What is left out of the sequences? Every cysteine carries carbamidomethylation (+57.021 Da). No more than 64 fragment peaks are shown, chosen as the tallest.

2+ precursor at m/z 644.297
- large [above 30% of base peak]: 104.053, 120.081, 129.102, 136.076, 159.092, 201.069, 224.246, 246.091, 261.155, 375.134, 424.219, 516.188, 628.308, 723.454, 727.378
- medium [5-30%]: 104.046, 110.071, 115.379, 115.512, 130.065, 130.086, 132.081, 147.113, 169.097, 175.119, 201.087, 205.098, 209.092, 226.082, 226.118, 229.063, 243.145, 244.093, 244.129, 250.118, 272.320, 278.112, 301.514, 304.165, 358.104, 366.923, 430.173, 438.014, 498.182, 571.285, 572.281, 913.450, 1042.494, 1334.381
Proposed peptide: MNEWVGFYNK - almost certain, 99%
PTMs: none
Monoisotopic mass: 1286.5754 Da
Intensity explained: 72%
Backbone bonds with an ion: 8 of 9
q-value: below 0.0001
Protein: 4-hydroxyphenylpyruvate dioxygenase (hppD, A0ABY6I8Q6)
Observed mass: 1286.579 Da
Order not shown by the fragments: M1-N2
Fragment ions:
147.113  y1
261.155  y2
424.219  y3
571.285  y4
628.308  y5
727.378  y6
913.450  y7
1042.494  y8
246.091  b2
375.134  b3
129.102  y1-H2O
130.086  y1-NH3
243.145  y2-H2O
244.129  y2-NH3
229.063  b2-NH3
358.104  b3-NH3
205.098  internal-GF
226.082  internal-NE-H2O
244.093  internal-NE
250.118  internal-YN-CO
278.112  internal-YN
304.165  internal-VGF
430.173  internal-NEW
104.053  imm(M)
120.081  imm(F)
136.076  imm(Y)
159.092  imm(W)

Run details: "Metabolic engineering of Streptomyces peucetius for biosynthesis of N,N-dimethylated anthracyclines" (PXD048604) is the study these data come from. The sample material stems from Streptomyces peucetius subsp. caesius. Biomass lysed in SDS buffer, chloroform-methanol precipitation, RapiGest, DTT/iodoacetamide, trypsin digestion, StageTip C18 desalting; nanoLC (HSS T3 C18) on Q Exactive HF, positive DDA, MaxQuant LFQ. The digestion used trypsin. Measured on Q Exactive HF (HCD).